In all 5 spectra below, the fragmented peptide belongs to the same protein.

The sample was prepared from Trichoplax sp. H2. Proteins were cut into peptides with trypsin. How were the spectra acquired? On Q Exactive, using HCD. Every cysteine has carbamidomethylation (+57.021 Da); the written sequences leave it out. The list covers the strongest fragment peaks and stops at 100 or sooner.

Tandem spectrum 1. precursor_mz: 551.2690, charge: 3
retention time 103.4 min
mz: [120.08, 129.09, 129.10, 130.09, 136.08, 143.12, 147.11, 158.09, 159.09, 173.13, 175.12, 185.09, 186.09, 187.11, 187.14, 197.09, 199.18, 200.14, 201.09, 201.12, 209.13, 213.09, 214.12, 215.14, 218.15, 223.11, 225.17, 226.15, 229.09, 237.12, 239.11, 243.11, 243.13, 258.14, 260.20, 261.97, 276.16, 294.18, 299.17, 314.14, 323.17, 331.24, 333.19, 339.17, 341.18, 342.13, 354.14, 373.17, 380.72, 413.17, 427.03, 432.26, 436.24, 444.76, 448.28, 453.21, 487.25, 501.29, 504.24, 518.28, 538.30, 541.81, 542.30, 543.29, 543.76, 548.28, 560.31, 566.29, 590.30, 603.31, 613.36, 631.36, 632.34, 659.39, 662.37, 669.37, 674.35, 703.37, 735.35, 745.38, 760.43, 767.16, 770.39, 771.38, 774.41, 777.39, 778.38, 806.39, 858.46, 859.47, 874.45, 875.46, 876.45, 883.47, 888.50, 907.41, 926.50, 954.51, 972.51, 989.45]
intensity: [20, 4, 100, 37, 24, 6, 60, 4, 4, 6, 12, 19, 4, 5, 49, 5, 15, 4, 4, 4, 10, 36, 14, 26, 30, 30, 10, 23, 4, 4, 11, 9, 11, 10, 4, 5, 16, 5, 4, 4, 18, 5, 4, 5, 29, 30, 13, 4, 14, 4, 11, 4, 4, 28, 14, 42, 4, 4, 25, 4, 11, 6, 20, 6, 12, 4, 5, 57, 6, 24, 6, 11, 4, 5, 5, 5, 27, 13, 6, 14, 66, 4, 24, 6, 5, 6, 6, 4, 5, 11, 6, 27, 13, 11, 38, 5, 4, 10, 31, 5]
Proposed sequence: HTDVIPDEAAVNQDK (prob. 99%)
Identified fragments:
| m/z | ion |
|---|---|
| 129.10 | y1-H2O |
| 147.11 | y1 |
| 566.29 | b5 |
| 453.21 | b4 |
| 130.09 | y1-NH3 |
| 342.13 | int PDE |
| 674.35 | y6 |
| 504.24 | y4 |
| 603.31 | y5 |
| 323.17 | b6-H2O++ |
| 745.38 | y7 |
| 354.14 | b3 |
| 543.76 | y10++ |
| 239.11 | b2 |
| 538.30 | a5 |
| 778.38 | b7 |
| 907.41 | b8 |
| 989.45 | y9 |
| 548.28 | b5-H2O |
| 413.17 | int PDEA |
| 373.17 | y3-NH3 |
Looks chimeric with: KPDPFANLAK, 2+, precursor 550.81. Ions: y2 218.15, b2 226.15, y3 331.24, b3 341.18, y7 760.43, b7 770.39, y8 875.46, b8 883.47, b9 954.51, y9 972.51

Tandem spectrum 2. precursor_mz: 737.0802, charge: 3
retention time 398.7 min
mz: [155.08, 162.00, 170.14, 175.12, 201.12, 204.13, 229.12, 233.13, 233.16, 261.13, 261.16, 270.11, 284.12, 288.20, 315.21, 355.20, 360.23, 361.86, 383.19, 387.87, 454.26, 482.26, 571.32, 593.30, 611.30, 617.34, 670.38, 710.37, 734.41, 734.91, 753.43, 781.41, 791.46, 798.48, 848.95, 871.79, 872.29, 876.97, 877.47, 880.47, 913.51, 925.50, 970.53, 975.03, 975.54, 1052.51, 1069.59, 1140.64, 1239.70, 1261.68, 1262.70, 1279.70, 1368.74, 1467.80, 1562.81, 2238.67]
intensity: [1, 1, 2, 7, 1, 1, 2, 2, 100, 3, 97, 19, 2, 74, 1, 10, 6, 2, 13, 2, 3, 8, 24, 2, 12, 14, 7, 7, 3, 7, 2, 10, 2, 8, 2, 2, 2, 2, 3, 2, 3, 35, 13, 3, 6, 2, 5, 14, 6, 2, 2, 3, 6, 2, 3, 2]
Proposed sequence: FLVPGDIVEVAVGDKVPADIR (prob. 99%)
Identified fragments:
| m/z | ion |
|---|---|
| 233.16 | a2 |
| 261.16 | b2 |
| 288.20 | y2 |
| 925.50 | y18++ |
| 571.32 | y5 |
| 270.11 | int PGD |
| 617.34 | y18+++ |
| 1140.64 | b11 |
| 383.19 | int PGDI |
| 970.53 | b9 |
| 611.30 | int PGDIVE |
| 798.48 | y7 |
| 482.26 | int PGDIV |
| 175.12 | y1 |
| 670.38 | y6 |
| 1239.70 | b12 |
| 1368.74 | y13 |
| 975.54 | y19++ M+1 |
| 360.23 | b3 |
| 1069.59 | b10 |
| 913.51 | y8 |
| 734.41 | y14++ |
| 877.47 | y17++ M+1 |
| 975.03 | y19++ |
| 876.97 | y17++ |
| 1467.80 | y14 |
| 284.12 | int PAD |
| 229.12 | int DI |
| 201.12 | int DI-CO |
| 155.08 | int PG |

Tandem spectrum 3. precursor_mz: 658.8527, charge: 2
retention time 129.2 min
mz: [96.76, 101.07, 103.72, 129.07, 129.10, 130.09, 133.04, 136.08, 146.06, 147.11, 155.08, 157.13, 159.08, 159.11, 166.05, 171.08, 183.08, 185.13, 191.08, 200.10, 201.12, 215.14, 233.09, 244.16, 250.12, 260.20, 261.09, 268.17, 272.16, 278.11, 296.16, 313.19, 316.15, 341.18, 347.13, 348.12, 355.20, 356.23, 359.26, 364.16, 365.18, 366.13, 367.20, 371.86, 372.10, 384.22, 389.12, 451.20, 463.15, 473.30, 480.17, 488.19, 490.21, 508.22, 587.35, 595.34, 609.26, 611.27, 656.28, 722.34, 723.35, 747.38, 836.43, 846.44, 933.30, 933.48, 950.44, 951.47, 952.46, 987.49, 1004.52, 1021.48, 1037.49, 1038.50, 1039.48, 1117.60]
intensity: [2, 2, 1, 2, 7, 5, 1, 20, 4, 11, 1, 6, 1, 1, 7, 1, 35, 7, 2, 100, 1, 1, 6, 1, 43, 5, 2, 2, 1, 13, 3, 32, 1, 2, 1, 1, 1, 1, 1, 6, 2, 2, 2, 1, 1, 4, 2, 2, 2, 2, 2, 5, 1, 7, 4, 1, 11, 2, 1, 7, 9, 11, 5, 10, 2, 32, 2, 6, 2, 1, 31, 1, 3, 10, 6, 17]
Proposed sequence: AQLASVCNNVIK (prob. 99%)
Identified fragments:
| m/z | ion |
|---|---|
| 200.10 | b2 |
| 183.08 | b2-NH3 |
| 313.19 | b3 |
| 933.48 | y8 |
| 1004.52 | y9 |
| 1117.60 | y10 |
| 747.38 | y6 |
| 147.11 | y1 |
| 846.44 | y7 |
| 129.10 | y1-H2O |
| 185.13 | int LA |
| 157.13 | int LA-CO |
| 260.20 | y2 |
| 130.09 | y1-NH3 |
| 488.19 | int VCNN |
| 384.22 | b4 |
| 587.35 | y5 |
| 296.16 | b3-NH3 |
| 473.30 | y4 |
| 389.12 | int CNN |
| 367.20 | b4-NH3 |
| 101.07 | imm. Q |
| 347.13 | int SVC |
| 359.26 | y3 |
| 987.49 | y9-NH3 |
| 272.16 | int LAS |
| 356.23 | a4 |
| 133.04 | imm. C(cam) |
| 159.08 | int AS |
Looks chimeric with: NYSDIITGSCGK, 2+, precursor 657.80. Ions: b2 278.11, y3 364.16, y4 451.20, y5 508.22, y6 609.26, y7 722.34, y10 1037.49

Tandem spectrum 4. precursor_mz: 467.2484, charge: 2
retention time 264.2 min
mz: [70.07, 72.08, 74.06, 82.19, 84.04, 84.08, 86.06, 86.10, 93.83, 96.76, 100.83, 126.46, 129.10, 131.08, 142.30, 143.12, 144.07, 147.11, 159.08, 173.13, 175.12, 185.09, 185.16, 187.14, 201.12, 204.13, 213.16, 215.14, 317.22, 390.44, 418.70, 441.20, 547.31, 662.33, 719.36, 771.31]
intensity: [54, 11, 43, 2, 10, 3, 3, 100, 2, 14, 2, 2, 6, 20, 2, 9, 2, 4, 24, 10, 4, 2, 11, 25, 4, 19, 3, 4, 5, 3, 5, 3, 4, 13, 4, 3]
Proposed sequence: TGLDTEIGK (prob. 99%)
Identified fragments:
| m/z | ion |
|---|---|
| 86.10 | imm. L/I |
| 74.06 | a1 |
| 159.08 | b2 |
| 131.08 | a2 |
| 204.13 | y2 |
| 662.33 | y6 |
| 84.04 | imm. E-H2O |
| 129.10 | y1-H2O |
| 317.22 | y3 |
| 547.31 | y5 |
| 147.11 | y1 |
| 84.08 | imm. K-NH3 |

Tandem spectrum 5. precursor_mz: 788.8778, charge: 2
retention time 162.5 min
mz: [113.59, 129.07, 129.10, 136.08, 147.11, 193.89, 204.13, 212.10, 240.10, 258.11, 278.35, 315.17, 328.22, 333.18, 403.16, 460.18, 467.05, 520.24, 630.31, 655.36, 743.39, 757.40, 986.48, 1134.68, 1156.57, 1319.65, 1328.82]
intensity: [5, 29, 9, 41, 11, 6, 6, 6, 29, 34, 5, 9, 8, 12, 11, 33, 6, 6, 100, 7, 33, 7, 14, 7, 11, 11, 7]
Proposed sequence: EQYGLNELPAEEGK (prob. 99%)
Identified fragments:
| m/z | ion |
|---|---|
| 630.31 | y6 |
| 136.08 | imm. Y |
| 258.11 | b2 |
| 460.18 | b4-H2O |
| 743.39 | y7 |
| 240.10 | b2-H2O |
| 986.48 | y9 |
| 333.18 | y3 |
| 403.16 | b3-H2O |
| 1319.65 | y12 |
| 1156.57 | y11 |
| 147.11 | y1 |
| 129.10 | y1-H2O |
| 315.17 | y3-H2O |
| 204.13 | y2 |

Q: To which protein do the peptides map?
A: Calcium-transporting ATPase (TRIADDRAFT_28963, B3S4L8, Trichoplax adhaerens).

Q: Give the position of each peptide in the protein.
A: EQYGLNELPAEEGK (34-47), FLVPGDIVEVAVGDKVPADIR (144-164), HTDVIPDEAAVNQDK (190-204), TGLDTEIGK (226-234), AQLASVCNNVIK (466-477).

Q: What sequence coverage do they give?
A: Covered residues: 71/994 (7%).